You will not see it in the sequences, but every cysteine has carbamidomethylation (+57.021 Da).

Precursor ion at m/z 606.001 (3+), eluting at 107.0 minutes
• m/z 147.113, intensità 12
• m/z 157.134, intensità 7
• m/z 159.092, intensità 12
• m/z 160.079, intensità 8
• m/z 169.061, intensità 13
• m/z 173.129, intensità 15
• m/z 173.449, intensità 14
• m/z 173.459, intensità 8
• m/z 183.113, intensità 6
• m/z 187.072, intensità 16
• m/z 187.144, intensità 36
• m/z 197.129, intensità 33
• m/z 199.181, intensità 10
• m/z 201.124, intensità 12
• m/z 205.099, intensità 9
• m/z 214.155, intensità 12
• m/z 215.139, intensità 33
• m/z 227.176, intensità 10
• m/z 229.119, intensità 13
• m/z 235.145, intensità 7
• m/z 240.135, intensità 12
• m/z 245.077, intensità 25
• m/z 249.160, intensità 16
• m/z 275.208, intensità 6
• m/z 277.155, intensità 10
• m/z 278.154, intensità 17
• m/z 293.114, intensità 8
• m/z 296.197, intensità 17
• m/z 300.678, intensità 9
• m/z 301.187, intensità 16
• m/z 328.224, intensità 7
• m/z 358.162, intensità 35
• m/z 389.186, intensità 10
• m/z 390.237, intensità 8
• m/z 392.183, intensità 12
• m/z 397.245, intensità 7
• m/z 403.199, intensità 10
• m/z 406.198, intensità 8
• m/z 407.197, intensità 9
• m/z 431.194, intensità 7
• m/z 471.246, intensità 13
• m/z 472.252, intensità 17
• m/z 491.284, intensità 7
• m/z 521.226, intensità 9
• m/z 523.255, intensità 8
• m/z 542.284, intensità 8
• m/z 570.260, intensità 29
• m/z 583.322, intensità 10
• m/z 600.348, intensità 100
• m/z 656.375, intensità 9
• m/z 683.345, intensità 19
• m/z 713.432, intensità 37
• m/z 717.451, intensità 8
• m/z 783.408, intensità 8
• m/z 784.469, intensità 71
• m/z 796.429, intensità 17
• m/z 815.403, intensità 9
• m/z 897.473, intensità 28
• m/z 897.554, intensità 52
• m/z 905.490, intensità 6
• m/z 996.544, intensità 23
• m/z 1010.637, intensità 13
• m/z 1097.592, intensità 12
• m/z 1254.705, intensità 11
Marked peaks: 147.113 -> y1; 600.348 -> y5; 300.678 -> y5^2; 713.432 -> y6; 784.469 -> y7; 897.554 -> y8; 1010.637 -> y9; 1254.705 -> y11; 187.072 -> b2; 583.322 -> y5-NH3; 169.061 -> b2-H2O; 431.194 -> b4-H2O; 358.162 -> int(LDE); 392.183 -> int(YLD); 471.246 -> int(LDEI); 521.226 -> int(YLDE)
Interpretation: EGVYLDEILALPAREK
Estimated probability: 0.99
Competing matches: nothing close
Mods: none
Theoretical neutral mass: 1814.9778 Da
Cleavages seen: 8 of 15
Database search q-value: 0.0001
Source protein: V-type ATP synthase alpha chain (ntpA, D5RFM7)
Measured neutral mass: 1814.981 Da
Likely co-fragmented peptide: ITVTLIYEMK/2 at m/z 605.84, with 215.139 -> b2; 278.154 -> y2; 407.197 -> y3; 570.260 -> y4; 683.345 -> y5; 796.429 -> y6; 897.473 -> y7; 996.544 -> y8; 1097.592 -> y9

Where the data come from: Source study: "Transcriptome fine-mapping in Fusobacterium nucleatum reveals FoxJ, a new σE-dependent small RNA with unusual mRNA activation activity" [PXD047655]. Species sampled: Fusobacterium nucleatum subsp. nucleatum ATCC 23726. Sample details: strain: ATCC 23726; material: cells; genome: NZ_CP028109.1. Peptides were produced with trypsin as the protease. These are HCD spectra acquired on Orbitrap Fusion.